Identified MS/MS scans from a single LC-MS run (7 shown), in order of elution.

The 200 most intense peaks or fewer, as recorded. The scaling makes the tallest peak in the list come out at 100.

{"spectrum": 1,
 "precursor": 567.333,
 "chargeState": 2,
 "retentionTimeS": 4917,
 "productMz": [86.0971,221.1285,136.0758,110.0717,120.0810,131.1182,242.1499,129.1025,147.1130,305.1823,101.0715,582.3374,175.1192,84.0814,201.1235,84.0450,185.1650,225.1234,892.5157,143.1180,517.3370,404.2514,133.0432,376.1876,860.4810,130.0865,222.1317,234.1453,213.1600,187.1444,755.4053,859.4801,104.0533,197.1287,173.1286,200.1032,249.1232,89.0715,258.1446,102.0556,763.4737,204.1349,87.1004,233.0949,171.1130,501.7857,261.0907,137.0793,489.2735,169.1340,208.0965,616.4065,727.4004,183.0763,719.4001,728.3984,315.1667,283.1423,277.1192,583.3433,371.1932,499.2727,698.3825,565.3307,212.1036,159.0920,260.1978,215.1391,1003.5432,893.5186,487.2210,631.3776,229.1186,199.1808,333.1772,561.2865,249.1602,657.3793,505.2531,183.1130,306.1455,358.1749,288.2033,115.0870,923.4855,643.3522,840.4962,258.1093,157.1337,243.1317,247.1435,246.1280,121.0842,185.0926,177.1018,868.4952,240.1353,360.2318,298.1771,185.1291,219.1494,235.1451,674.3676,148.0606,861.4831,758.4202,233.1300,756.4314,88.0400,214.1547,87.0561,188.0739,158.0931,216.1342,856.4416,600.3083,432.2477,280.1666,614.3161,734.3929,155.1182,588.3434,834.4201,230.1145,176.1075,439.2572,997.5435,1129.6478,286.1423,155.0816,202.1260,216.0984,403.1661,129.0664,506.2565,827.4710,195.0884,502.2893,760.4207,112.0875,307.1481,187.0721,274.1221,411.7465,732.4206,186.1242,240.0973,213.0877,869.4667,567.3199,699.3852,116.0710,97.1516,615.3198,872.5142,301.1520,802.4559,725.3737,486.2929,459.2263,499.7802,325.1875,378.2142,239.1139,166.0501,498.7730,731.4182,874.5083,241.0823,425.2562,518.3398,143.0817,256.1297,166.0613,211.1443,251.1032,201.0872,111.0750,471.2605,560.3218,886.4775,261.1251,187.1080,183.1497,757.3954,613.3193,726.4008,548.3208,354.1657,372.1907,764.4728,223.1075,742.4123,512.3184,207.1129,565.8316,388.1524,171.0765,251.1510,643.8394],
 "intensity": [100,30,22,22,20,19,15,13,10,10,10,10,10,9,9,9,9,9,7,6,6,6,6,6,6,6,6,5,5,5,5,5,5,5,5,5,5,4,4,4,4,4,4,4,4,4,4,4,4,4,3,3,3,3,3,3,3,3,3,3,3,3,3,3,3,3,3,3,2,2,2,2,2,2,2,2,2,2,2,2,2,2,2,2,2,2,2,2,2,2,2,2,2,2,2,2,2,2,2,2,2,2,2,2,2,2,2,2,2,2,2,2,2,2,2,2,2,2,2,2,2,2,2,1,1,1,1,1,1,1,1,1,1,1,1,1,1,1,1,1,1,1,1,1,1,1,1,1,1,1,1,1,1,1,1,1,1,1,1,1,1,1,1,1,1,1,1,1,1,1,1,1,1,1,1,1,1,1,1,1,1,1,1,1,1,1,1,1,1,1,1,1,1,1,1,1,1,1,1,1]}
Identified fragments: y1 147.11, y2 234.15, y3 305.18, y4 404.25, y5 517.34, y6 616.41, y7 763.47, y8 892.52, b2 242.15, b3 371.19, y1-H2O 129.10, y1-NH3 130.09, y2-H2O 216.13, y8-H2O 874.51, y9-NH3 1003.54, y9-H2O++ 501.79, b2-NH3 225.12, b3-NH3 354.17, b5-NH3 600.31, a2 214.15, internal VAS-H2O 240.14, internal VAS 258.14, internal EFV-H2O 358.17, internal FVL 360.23, internal EFV 376.19, internal EFVL 489.27, Imm-E-H2O 84.05, Imm-K-NH3 84.08, Imm-L/I 86.10, Imm-Q 101.07, Imm-E 102.06, Imm-F 120.08, Imm-L/I 13C 87.10, Imm-F 13C 121.08, y9-H2O++ 13C 502.29, y5 13C 518.34, y7 13C 764.47, y8 13C 893.52
Rank 1: LQEFVLVASK
P(correct): 0.99
Mods: none
From protein: Ubiquitin carboxyl-terminal hydrolase 19 (Usp19, Q3UJD6)
Taxon: Mus musculus

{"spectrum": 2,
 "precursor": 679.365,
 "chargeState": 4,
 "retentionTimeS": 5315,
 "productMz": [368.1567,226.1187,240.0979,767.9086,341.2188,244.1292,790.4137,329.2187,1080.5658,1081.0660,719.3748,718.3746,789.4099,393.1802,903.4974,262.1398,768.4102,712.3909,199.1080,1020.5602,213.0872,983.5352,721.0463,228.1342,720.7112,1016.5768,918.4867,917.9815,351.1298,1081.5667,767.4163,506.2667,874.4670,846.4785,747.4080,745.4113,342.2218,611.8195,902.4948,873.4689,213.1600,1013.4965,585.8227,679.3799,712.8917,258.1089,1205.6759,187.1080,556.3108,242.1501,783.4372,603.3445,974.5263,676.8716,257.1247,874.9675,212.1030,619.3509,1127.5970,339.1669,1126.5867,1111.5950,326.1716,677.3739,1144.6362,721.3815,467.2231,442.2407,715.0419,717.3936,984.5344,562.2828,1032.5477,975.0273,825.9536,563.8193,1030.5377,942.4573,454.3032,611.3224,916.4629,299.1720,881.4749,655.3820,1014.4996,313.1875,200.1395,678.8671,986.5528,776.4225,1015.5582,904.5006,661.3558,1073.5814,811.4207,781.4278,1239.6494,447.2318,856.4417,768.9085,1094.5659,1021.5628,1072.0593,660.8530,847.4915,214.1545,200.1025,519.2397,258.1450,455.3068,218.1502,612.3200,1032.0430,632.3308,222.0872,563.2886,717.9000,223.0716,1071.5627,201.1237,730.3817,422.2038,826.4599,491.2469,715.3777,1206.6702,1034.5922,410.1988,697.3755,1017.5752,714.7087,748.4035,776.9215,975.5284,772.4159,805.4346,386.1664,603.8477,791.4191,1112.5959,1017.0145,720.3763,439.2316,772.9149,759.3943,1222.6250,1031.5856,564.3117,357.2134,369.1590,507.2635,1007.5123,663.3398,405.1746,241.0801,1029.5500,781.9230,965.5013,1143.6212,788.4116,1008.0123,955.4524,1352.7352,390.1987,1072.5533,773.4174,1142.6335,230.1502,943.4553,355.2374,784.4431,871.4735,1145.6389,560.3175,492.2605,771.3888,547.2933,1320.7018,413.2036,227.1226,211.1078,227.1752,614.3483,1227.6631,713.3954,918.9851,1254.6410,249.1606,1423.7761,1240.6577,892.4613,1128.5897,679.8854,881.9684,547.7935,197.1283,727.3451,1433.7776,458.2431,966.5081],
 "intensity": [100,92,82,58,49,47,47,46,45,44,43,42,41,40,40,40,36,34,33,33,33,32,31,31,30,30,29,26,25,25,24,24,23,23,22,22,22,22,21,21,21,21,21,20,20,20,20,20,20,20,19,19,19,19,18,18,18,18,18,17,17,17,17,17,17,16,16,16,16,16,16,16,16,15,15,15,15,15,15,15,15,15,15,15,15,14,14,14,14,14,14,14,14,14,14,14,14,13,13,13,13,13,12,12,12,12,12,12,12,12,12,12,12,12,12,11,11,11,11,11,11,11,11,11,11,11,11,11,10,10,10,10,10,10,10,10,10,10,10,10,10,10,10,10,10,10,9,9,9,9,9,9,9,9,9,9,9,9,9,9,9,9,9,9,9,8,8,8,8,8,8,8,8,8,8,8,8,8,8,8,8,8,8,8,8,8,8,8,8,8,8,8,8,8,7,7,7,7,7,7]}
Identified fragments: y4 442.24, y9 1020.56, y11 1205.68, y11++ 603.34, y12 1320.70, y12++ 660.85, y13 1433.78, y13++ 717.39, y14++ 781.43, y15++ 874.47, y16++ 917.98, y17++ 974.53, y18++ 1032.04, y19++ 1080.57, y19+++ 720.71, b2 187.11, b3 244.13, b4 357.21, y14-H2O++ 772.42, y19-H2O++ 1071.56, b3-H2O 226.12, a4 329.22, b3-H2O 13C 227.12, y11++ 13C 603.85, y12++ 13C 661.36, y13++ 13C 717.90, y19+++ 13C 721.05, y19+++ 13C2 721.38, y14-H2O++ 13C 772.91, y14-H2O++ 13C2 773.42, y14++ 13C 781.92, y15++ 13C 874.97, y16++ 13C 918.49, y16++ 13C2 918.99, y17++ 13C 975.03, y17++ 13C2 975.53, y9 13C 1021.56, y18++ 13C 1032.55, y19-H2O++ 13C 1072.06, y19-H2O++ 13C2 1072.55, y19++ 13C 1081.07, y19++ 13C2 1081.57, y11 13C 1206.67
Rank 1: VSGLPTPDLSWQLDGKPIRPDSAHK
P(correct): 0.98
Mods: none

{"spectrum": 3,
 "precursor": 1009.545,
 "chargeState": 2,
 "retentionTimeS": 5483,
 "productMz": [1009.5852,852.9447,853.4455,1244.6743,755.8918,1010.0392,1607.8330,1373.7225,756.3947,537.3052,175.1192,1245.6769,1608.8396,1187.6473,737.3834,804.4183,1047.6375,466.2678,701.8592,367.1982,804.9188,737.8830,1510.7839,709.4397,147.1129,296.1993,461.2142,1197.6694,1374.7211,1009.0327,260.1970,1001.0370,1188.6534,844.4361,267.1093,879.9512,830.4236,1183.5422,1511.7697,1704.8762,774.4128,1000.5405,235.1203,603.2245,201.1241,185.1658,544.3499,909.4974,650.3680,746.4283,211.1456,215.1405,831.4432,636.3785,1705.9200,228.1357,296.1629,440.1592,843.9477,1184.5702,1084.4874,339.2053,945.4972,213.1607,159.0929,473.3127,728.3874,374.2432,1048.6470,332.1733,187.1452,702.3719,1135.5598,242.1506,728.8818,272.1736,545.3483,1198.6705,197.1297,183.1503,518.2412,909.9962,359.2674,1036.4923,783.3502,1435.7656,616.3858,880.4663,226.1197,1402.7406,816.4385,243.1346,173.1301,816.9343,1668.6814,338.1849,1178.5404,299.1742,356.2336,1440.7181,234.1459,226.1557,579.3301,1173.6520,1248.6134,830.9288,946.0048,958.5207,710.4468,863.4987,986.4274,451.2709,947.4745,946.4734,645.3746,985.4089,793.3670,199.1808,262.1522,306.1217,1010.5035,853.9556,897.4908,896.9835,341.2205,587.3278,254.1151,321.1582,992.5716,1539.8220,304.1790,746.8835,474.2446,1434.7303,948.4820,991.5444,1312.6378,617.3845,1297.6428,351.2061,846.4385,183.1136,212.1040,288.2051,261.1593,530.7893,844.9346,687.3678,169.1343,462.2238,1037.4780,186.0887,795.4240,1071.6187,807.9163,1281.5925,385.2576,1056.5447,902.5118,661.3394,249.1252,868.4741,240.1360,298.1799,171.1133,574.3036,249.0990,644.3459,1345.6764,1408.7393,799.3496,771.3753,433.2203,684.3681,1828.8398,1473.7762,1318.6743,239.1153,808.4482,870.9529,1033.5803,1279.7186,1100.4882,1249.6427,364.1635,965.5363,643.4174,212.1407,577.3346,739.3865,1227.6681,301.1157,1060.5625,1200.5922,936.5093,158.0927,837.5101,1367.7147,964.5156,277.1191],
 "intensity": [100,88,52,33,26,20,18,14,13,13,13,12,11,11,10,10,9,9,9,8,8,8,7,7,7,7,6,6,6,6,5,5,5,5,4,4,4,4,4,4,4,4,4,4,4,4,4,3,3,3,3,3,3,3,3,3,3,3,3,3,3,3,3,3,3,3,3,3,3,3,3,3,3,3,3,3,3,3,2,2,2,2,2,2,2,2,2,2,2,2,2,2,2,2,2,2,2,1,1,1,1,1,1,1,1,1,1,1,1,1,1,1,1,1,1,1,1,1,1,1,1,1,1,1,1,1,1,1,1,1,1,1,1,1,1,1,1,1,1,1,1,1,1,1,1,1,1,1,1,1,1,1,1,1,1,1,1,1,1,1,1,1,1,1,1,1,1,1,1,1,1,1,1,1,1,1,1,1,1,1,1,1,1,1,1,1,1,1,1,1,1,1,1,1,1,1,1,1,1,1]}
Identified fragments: y1 175.12, y2 338.18, y3 451.27, y5 579.33, y6 650.37, y10 1033.58, y12 1187.65, y13 1244.67, y14 1373.72, y14++ 687.37, y15 1510.78, y15++ 755.89, y16 1607.83, y16++ 804.42, y17 1704.88, y17++ 852.94, y18++ 909.50, b2 201.12, b6 645.37, b7 774.41, b8 831.44, y1-NH3 158.09, y2-NH3 321.16, y13-NH3 1227.67, y15-H2O++ 746.88, y16-H2O++ 795.42, y17-H2O++ 843.95, y17-NH3++ 844.44, b2-H2O 183.11, b3-H2O 296.20, a2 173.13, precursor-H2O++ 1000.54, internal VA 171.11, internal LP-CO 183.15, internal LV-CO 185.17, internal LP 211.15, internal GPG 212.10, internal LV 213.16, internal NL 228.14, internal PH 235.12, internal HE-CO 239.12, internal GAL 242.15, internal HE-H2O 249.10, internal HE 267.11, internal SLP 298.18, internal VAGA 299.17, internal PPH 332.17, internal LVAG 341.22, internal PHE 364.16, internal PPHE 461.21, internal PPHEG 518.24, y15++ 13C 756.39, y16++ 13C 804.92, y17-NH3++ 13C 844.93, y17++ 13C 853.45, y18++ 13C 910.00, precursor-H2O++ 13C 1001.04, y12 13C 1188.65, y13 13C 1245.68, y14 13C 1374.72, y16 13C 1608.84
Rank 1: LSLPPHEGPGGNLVAGALYR
P(correct): 0.99
Mods: none
From protein: Dynactin subunit 1 (Dctn1, O08788)
Taxon: Mus musculus

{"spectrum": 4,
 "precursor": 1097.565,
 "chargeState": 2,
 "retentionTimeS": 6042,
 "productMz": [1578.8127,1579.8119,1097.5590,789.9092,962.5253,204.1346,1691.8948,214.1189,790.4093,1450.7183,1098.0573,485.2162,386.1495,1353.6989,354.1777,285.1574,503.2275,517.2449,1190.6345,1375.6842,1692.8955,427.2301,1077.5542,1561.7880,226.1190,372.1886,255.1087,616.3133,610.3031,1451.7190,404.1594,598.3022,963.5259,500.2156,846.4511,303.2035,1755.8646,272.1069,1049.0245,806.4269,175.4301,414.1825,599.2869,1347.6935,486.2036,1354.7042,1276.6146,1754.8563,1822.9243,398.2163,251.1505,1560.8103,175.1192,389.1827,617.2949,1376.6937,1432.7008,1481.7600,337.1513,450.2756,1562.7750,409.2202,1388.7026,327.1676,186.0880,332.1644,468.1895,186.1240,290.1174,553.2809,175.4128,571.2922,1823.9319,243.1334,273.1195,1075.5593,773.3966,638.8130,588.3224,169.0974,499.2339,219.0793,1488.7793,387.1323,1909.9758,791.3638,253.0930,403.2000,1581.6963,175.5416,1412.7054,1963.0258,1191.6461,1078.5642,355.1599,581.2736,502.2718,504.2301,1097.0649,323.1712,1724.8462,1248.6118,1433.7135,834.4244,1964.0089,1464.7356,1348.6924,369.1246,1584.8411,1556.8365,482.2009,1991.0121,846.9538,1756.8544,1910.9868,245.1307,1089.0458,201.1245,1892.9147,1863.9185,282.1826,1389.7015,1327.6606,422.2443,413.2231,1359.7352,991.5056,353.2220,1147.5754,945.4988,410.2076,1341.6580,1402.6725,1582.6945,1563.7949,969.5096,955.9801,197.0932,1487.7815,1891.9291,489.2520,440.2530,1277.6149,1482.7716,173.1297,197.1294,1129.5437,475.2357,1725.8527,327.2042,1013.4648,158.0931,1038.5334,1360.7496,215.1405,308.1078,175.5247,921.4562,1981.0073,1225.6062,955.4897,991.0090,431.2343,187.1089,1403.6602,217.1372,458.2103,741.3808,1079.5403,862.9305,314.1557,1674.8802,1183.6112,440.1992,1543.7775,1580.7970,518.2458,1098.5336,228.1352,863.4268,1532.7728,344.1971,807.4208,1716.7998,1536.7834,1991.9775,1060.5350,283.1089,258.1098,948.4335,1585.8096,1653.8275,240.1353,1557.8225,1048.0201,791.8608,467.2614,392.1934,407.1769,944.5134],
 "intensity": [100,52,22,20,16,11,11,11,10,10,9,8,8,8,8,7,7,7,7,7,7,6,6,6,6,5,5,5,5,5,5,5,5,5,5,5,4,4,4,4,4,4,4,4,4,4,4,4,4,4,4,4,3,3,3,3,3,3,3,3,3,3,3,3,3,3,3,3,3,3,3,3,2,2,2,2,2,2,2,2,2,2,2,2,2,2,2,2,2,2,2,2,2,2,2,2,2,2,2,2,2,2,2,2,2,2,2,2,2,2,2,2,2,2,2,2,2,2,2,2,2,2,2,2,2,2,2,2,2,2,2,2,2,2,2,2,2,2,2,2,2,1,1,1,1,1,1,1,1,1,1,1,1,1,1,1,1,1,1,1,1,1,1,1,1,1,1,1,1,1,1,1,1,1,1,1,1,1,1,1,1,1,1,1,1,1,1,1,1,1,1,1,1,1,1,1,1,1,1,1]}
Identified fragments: y2 204.13, y3 303.20, y4 450.28, y5 610.30, y7 806.43, y8 962.53, y9 1077.55, y10 1190.63, y11 1353.70, y12 1481.76, y12++ 741.38, y13 1578.81, y13++ 789.91, y14 1691.89, y14++ 846.45, y15 1822.92, y16 1909.98, y16++ 955.49, y17 1981.01, y17++ 991.01, y18++ 1048.02, b2 214.12, b3 285.16, b4 372.19, b5 503.23, b6 616.31, b12 1388.70, b16 1891.93, y2-NH3 187.11, y8-NH3 945.50, y9-NH3 1060.54, y12-NH3 1464.74, y13-H2O 1560.81, y13-NH3 1561.79, y14-NH3 1674.88, b2-NH3 197.09, b4-H2O 354.18, b4-NH3 355.16, b5-H2O 485.22, b5-NH3 486.20, b6-H2O 598.30, b6-NH3 599.29, a2 186.12, a5 475.24, a6 588.32, a16 1863.92, precursor-NH3++ 1089.05, precursor++ 1097.56, internal NA-CO 158.09, internal NA 186.09, internal PV 197.13, internal ML-CO 217.14, internal SM 219.08, internal PQ 226.12, internal ML 245.13, internal NAS-H2O 255.11, internal ASM-H2O 272.11, internal NAS 273.12, internal ASM 290.12, internal C[+57.0215]F 308.11, internal SML-H2O 314.16, internal SML 332.16, internal PQY 389.18, internal ASML 403.20, internal NASM 404.16, internal VC[+57.0215]F 407.18, internal PVC[+57.0215]F 504.23, internal PQYID 617.29, internal PQYIDR 773.40, y13++ 13C 790.41, y14++ 13C 846.95, y8 13C 963.53, y17++ 13C 991.51, y9 13C 1078.56, precursor++ 13C 1098.06, y10 13C 1191.65, y11 13C 1354.70, b12 13C 1389.70, y12 13C 1482.77, y13 13C 1579.81, y14 13C 1692.90, y15 13C 1823.93, y16 13C 1910.99
Rank 1: VNASMLPQYIDRPVC[+57.0215]FVGK
P(correct): 0.99
Mods: carbamidomethylation on C15
From protein: Replication protein A 14 kDa subunit (Rpa3, Q9CQ71)
Taxon: Mus musculus

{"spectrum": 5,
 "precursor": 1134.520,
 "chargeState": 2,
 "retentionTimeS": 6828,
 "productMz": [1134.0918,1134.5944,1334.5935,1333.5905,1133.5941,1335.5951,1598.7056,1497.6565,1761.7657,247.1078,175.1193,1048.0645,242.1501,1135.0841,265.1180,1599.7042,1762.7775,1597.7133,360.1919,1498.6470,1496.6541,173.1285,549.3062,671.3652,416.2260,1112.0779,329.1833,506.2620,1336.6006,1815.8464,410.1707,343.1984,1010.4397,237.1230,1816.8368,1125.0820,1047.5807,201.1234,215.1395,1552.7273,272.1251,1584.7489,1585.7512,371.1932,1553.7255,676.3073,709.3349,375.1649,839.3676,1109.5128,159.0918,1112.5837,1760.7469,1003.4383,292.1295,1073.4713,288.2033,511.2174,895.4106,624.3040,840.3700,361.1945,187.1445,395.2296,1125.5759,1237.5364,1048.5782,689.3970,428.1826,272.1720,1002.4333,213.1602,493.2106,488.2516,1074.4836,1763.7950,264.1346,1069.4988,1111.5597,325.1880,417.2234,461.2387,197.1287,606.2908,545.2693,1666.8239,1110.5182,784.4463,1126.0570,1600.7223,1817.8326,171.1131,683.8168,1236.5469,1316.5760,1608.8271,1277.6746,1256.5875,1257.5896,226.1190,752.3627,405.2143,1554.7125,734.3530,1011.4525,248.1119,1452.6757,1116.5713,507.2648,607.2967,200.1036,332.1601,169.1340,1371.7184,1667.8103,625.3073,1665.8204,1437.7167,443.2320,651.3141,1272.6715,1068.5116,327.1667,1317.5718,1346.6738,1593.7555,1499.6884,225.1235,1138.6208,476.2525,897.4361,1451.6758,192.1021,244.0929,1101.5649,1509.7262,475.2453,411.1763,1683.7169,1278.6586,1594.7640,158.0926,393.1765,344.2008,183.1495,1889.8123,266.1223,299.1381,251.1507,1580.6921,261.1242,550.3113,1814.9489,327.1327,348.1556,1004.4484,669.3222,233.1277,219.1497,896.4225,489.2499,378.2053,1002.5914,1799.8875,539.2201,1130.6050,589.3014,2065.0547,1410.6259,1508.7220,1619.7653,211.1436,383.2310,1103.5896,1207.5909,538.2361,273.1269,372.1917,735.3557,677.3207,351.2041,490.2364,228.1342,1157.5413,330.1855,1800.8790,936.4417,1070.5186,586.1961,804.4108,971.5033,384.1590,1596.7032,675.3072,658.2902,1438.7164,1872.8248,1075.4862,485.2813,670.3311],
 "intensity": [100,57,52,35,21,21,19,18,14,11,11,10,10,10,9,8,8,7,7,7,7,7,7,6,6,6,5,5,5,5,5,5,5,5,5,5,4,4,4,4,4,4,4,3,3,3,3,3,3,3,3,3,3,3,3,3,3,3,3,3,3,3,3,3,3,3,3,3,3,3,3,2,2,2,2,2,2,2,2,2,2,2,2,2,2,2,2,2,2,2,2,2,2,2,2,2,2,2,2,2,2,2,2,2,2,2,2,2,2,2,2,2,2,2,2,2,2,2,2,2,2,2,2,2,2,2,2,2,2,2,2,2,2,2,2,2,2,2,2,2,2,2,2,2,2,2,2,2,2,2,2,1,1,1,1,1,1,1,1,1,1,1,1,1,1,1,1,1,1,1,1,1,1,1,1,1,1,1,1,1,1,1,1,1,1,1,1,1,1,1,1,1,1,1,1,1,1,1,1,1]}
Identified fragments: y1 175.12, y3 475.25, y5 671.37, y6 784.45, y9 1130.61, y10 1277.67, y11 1437.72, y12 1552.73, y13 1665.82, b2 244.09, y1-NH3 158.09, b5-NH3 586.20, y11 13C 1438.72, y12 13C 1553.73, y13 13C 1666.82
Rank 1: QDAQC[+57.0215]IDC[+57.0215]FQAFLPVHYR
P(correct): 0.90
Mods: carbamidomethylation on C5 and carbamidomethylation on C8
From protein: GPI alpha-1,4-mannosyltransferase I, stabilizing subunit (Pigx, Q99LV7)
Taxon: Mus musculus

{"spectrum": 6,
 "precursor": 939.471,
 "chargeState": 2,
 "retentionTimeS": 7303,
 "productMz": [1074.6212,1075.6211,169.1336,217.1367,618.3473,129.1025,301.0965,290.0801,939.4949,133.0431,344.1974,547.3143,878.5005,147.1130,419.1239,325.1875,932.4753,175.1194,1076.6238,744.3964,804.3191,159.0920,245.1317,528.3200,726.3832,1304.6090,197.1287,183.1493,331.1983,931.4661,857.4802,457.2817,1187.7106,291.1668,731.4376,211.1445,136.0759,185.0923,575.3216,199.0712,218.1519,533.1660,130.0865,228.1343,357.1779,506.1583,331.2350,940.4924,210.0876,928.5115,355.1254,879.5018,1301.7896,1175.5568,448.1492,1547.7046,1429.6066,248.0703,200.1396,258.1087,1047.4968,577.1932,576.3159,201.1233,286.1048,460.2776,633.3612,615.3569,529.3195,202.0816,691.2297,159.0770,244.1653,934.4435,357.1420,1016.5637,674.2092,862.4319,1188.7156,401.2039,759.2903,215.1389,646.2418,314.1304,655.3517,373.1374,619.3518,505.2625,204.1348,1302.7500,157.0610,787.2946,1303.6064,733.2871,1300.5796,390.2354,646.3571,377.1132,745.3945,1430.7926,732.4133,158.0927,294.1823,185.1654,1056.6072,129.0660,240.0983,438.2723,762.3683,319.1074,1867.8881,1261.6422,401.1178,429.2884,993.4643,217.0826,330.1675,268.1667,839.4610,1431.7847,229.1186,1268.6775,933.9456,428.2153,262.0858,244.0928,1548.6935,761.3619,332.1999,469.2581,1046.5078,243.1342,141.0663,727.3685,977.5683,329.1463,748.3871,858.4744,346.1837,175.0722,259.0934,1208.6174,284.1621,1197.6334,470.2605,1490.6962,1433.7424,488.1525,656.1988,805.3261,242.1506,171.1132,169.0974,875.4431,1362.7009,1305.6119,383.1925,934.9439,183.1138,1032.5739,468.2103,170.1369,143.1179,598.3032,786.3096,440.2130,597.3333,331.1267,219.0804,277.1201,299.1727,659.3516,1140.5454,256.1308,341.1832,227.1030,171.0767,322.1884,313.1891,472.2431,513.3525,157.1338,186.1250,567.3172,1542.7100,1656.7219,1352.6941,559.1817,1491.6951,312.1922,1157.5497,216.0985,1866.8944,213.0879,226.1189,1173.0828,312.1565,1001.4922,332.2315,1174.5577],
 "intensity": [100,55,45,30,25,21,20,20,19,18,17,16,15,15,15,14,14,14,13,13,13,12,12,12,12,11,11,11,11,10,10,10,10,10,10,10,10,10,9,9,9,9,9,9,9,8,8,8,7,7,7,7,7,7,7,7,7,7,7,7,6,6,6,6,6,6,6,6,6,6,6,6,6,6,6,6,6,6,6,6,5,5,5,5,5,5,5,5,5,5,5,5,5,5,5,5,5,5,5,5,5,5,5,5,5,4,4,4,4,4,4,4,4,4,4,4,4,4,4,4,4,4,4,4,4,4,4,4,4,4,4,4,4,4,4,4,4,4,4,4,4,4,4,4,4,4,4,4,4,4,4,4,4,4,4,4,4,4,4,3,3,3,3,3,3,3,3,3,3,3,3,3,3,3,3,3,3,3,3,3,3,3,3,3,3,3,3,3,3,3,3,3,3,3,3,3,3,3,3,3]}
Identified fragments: y1 147.11, y2 218.15, y3 331.24, y4 460.28, y5 547.31, y6 618.35, y7 731.44, y8 878.50, y9 977.57, y10 1074.62, y11 1187.71, y13 1430.79, b2 159.08, b3 319.11, b4 448.15, b5 577.19, b7 804.32, b14 1547.70, y1-H2O 129.10, y1-NH3 130.09, y2-H2O 200.14, y2-NH3 201.12, y10-H2O 1056.61, b2-H2O 141.07, b3-H2O 301.10, b5-H2O 559.18, b6-NH3 674.21, b7-H2O 786.31, b7-NH3 787.29, internal SEL-H2O 312.16, internal NLP 325.19, internal SEL 330.17, internal FIA 332.20, internal PVF 344.20, internal EEN-H2O 355.13, internal ENL 357.18, internal EEN 373.14, internal SC[+57.0215]E 377.11, internal IASE 401.20, internal C[+57.0215]EE 419.12, internal LPVF 457.28, internal SC[+57.0215]EE 506.16, internal PVFIA 528.32, internal C[+57.0215]EEN 533.17, Imm-C(cam) 133.04, internal PVFIA 13C 529.32, y6 13C 619.35, b7 13C 805.33, y8 13C 879.50, y10 13C 1075.62, y10 13C2 1076.62, y11 13C 1188.72, y13 13C 1431.78
Rank 1: ASC[+57.0215]EENLPVFIASELAK
P(correct): 0.99
Mods: carbamidomethylation on C3
From protein: Microtubule-actin cross-linking factor 1, isoforms 6/7 (Macf1, Q69ZZ9)
Taxon: Mus musculus
Looks chimeric with: TTELATADPFALAPFPSK (2+, m/z 938.99): y3 331.20, y5 575.32, y6 646.36, b10 1047.50

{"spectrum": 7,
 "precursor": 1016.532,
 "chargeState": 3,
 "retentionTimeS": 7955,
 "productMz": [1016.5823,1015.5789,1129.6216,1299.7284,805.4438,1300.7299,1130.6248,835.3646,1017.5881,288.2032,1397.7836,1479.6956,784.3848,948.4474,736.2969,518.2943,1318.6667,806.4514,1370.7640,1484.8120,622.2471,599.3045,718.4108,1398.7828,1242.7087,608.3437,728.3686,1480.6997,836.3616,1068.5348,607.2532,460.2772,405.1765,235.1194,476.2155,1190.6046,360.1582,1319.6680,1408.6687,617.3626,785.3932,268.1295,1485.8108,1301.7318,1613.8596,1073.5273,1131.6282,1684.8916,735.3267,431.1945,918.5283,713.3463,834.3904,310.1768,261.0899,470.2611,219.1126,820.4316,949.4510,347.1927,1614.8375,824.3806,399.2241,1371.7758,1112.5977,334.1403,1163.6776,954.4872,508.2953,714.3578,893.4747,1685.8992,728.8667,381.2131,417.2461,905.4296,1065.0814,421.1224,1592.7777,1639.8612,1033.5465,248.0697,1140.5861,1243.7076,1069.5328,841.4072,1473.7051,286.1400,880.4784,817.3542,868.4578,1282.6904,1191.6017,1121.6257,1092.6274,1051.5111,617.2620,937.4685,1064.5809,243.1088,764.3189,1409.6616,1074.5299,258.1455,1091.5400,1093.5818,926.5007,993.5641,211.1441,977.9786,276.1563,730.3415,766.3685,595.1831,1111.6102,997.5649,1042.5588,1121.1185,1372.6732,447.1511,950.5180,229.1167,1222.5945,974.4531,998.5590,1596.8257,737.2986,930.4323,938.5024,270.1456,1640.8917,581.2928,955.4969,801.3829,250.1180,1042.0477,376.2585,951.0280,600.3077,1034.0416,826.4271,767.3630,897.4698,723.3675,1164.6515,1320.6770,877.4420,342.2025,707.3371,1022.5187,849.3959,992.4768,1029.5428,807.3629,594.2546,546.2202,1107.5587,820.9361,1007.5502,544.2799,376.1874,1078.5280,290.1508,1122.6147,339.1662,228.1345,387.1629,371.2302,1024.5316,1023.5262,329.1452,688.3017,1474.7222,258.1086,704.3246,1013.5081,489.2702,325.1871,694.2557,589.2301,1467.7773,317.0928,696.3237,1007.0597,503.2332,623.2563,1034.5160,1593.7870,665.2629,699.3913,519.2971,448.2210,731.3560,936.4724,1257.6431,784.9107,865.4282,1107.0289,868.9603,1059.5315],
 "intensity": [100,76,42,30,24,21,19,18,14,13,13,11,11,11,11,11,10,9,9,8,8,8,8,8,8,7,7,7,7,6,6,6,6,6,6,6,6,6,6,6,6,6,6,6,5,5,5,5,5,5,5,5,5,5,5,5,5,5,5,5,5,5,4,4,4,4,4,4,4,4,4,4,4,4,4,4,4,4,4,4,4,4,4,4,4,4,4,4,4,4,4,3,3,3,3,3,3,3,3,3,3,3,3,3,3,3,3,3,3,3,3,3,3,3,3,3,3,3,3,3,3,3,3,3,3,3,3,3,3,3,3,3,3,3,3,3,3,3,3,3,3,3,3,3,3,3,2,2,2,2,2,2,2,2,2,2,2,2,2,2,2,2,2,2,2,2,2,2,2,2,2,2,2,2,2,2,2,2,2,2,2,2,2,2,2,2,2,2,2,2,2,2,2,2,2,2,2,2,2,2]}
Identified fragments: y2 276.16, y3 347.19, y4 460.28, y8 880.48, y9 993.56, y10 1092.63, y11 1163.68, y13 1397.78, y13++ 699.39, y15 1639.86, y15++ 820.43, y17++ 950.52, y18++ 1007.06, y19++ 1064.58, y20++ 1121.12, b12 1408.67, y2-H2O 258.15, y16-NH3++ 868.46, y20-NH3++ 1112.60, b3-H2O 270.15, y15++ 13C 820.94, y16-NH3++ 13C 868.96, y17++ 13C 951.03, y19++ 13C 1065.08, y20++ 13C 1121.63, y13 13C 1398.78, b12 13C 1409.66
Rank 1: ISSC[+57.0215]MEVLDLFLNQPHAVLSSFVLAEK
P(correct): 0.90
Mods: carbamidomethylation on C4
From protein: Fatty acid synthase (Fasn, P19096)
Taxon: Mus musculus

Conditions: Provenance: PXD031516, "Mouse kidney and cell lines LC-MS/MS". The sample under study is from Mus musculus. Sample conditions: genotype: wild type. The protein sample was treated with trypsin for digestion. MS/MS fragmentation: HCD.